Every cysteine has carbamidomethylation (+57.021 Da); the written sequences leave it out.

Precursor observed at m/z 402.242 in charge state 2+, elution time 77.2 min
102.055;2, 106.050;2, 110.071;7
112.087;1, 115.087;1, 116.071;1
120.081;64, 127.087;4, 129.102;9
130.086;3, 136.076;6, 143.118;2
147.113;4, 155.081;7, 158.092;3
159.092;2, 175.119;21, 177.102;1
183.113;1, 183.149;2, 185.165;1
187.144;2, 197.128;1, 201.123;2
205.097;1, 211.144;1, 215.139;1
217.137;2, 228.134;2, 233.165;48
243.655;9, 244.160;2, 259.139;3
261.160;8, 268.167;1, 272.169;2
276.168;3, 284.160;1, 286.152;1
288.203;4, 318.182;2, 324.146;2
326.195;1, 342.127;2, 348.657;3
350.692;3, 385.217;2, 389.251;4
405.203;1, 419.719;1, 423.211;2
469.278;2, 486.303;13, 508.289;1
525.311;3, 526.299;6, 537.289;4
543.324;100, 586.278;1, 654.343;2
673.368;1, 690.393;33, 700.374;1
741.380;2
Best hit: LFGPLTR (confidence 99%)
PTMs: none | Elemental formula: C38H62N10O9 | Calculated mass: 802.4701 Da | Matched intensity: 81% | Cleavages seen: 6 of 6 | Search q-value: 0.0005
Peak assignments:
102.055;2 n/a, 106.050;2 n/a, 110.071;7 n/a
112.087;1 immonium R-NH3, 115.087;1 n/a, 116.071;1 n/a
120.081;64 immonium F, 127.087;4 GP-CO internal, 129.102;9 n/a
130.086;3 n/a, 136.076;6 n/a, 143.118;2 n/a
147.113;4 n/a, 155.081;7 GP internal, 158.092;3 y(1)-NH3
159.092;2 n/a, 175.119;21 y(1), 177.102;1 FG-CO internal
183.113;1 n/a, 183.149;2 PL-CO internal, 185.165;1 n/a
187.144;2 LT-CO internal, 197.128;1 LT-H2O internal, 201.123;2 n/a
205.097;1 FG internal, 211.144;1 PL internal, 215.139;1 LT internal
217.137;2 n/a, 228.134;2 n/a, 233.165;48 a(2)
243.655;9 y(4)^2, 244.160;2 n/a, 259.139;3 y(2)-NH3
261.160;8 b(2), 268.167;1 GPL internal, 272.169;2 y(5)^2
276.168;3 y(2), 284.160;1 n/a, 286.152;1 n/a
288.203;4 n/a, 318.182;2 b(3), 324.146;2 n/a
326.195;1 n/a, 342.127;2 n/a, 348.657;3 n/a
350.692;3 n/a, 385.217;2 n/a, 389.251;4 y(3)
405.203;1 n/a, 419.719;1 n/a, 423.211;2 n/a
469.278;2 y(4)-NH3, 486.303;13 y(4), 508.289;1 n/a
525.311;3 y(5)-H2O, 526.299;6 y(5)-NH3, 537.289;4 n/a
543.324;100 y(5), 586.278;1 n/a, 654.343;2 n/a
673.368;1 y(6)-NH3, 690.393;33 y(6), 700.374;1 n/a
741.380;2 n/a

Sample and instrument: The analysed material came from Mus musculus. Conditions of this sample: genotype: wild type; material: lung; extract: integral membrane fraction (carbonate-extracted); time: adult. The sample was digested using trypsin.